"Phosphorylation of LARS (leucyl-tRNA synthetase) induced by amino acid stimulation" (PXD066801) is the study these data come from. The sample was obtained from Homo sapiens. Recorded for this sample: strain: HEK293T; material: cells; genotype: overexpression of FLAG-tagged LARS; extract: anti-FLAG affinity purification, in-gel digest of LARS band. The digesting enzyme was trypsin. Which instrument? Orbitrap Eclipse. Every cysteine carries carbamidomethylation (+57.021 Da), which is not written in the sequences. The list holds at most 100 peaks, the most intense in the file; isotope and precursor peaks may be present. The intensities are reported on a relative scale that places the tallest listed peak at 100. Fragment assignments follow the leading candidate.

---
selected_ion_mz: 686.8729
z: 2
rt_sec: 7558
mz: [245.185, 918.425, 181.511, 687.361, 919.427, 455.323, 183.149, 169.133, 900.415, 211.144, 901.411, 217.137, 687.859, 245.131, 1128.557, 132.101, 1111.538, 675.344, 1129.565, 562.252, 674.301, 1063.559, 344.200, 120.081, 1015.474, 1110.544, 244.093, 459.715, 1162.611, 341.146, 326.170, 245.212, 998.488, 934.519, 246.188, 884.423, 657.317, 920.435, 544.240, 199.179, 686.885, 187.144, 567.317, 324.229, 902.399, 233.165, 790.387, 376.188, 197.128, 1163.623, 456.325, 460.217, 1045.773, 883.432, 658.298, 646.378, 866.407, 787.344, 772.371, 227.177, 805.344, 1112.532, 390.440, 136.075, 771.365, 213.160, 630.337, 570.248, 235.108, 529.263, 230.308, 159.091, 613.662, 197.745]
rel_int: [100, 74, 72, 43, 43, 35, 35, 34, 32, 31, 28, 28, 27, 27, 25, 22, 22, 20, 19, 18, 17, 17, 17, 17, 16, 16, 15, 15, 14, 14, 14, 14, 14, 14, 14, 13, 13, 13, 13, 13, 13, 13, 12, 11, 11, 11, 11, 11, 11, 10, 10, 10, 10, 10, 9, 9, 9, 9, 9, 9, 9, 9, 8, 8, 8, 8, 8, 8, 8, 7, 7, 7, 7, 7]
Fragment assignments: y1 = 132.101, y2 = 245.185, y4 = 455.323, b2 = 245.131, b5 = 562.252, b8 = 918.425, b9 = 1015.474, b10 = 1128.557, y2-18 = 227.177, b5-18 = 544.240, b7-18 = 771.365, b8-18 = 900.415, b10-18 = 1110.544, b10-17 = 1111.538, a2 = 217.137, internal-PI-28 = 183.149, internal-PI = 211.144, internal-NE = 244.093, internal-PIL = 324.229, internal-NEP = 341.146, y2 isotope = 246.188, y4 isotope = 456.325, b8-18 isotope = 901.411, b8 isotope = 919.427, b8 2nd isotope = 920.435, b10 isotope = 1129.565
Proposed sequence: LMTDTINEPILL
Match confidence: firm
Not ruled out: none close
PTMs: none
Bond coverage: 6 of 11
Source protein: Asparagine--tRNA ligase, cytoplasmic (NARS1, O43776)
Location: 426-437
Cleavage: one end was not made by the enzyme